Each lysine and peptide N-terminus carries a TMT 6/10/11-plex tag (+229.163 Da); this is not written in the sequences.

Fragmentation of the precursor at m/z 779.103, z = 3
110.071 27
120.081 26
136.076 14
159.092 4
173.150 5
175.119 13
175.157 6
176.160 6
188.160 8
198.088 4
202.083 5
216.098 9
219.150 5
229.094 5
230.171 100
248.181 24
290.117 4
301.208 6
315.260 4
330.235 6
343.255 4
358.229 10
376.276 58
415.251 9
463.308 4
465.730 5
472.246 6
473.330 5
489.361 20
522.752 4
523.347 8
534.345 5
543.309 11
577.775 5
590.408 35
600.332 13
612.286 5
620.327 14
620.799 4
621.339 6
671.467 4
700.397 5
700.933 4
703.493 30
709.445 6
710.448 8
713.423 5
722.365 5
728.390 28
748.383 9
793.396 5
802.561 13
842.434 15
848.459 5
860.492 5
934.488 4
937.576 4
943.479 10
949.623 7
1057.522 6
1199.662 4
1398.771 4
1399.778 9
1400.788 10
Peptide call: ANQGQNTNNSQFVITLK (0.90)
Molecular formula: C95[13C]8H169N27[15N]2O32 | Monoisotopic mass: 2334.2698 Da | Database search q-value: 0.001 | From protein: E3 SUMO-protein ligase RanBP2 (RANBP2, P49792) | Protein positions: 3161-3177 | Protein's organism: Homo sapiens | Cleavage: one end was not made by the enzyme | Order taken from the database: N9-Q11
Peak identities: intact tag = 230.17, y1 = 376.28, y3 = 590.41, y4 = 703.49, b5 = 728.39, F immonium = 120.08, y2 = 489.36, b6 = 842.43, y5 = 802.56, b4 = 600.33, b3 = 543.31, b7 = 943.48, internal NT = 216.10, b2 = 415.25, y6 = 949.62, b8 = 1057.52, b1 = 301.21, a5 = 700.40, internal NN = 229.09, internal NS = 202.08, internal NT-H2O = 198.09

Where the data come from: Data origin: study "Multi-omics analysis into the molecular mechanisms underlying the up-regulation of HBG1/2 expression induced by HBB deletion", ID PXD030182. Species: Homo sapiens. Experimental condition: strain: HUDEP2; material: cells; mixed conditions: wild type and HBB knockout. Protein digestion was performed with trypsin. Measured on LTQ Orbitrap (HCD).